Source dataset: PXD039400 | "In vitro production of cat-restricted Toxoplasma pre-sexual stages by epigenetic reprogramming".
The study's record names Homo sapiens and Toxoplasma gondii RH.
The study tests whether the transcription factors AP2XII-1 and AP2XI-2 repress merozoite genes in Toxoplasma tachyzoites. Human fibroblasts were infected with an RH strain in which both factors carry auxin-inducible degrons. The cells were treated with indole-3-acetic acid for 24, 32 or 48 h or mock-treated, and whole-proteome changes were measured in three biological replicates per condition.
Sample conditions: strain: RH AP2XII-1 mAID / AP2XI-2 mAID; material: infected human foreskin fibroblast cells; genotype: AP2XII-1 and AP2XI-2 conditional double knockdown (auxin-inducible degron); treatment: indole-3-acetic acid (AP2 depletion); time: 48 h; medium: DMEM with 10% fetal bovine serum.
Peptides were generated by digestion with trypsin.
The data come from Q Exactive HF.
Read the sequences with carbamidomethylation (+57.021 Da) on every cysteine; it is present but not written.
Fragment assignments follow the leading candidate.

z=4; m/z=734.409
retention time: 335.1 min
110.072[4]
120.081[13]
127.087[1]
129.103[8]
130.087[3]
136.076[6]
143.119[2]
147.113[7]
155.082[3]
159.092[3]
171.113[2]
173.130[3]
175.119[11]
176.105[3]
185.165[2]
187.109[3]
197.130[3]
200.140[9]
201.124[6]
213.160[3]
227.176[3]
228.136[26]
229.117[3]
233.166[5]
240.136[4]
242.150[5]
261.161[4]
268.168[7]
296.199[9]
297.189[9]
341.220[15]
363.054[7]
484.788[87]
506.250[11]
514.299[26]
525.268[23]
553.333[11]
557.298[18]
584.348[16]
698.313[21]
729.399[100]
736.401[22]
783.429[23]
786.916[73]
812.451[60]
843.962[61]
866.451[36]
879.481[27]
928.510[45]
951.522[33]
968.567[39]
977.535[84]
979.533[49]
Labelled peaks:
y1 175.119
y4 514.299
y8 968.567
y8(2+) 484.788
y12(2+) 729.399
y13(2+) 786.916
y16(2+) 928.510
b6 584.348
b8 812.451
int. GP-28 127.087
int. LG-28 143.119
int. GP 155.082
int. LG 171.113
int. LS-28 173.130
int. SV 187.109
int. NI-28 200.140
int. LS 201.124
int. LL 227.176
int. NI 228.136
int. VE 229.117
int. IF-28 233.166
int. IQ 242.150
int. IF 261.161
int. LGP 268.168
imm(F) 120.081
Putative peptide: TGKPLSVELGPGLLDNIFDGIQRPLER
Posterior probability: 0.90
Alternatives: none
Intensity explained: 52%
Order taken from the database: T1-S6, V7-E8, L9-P11, G12-L14, N16-D19, G20-R23, P24-E26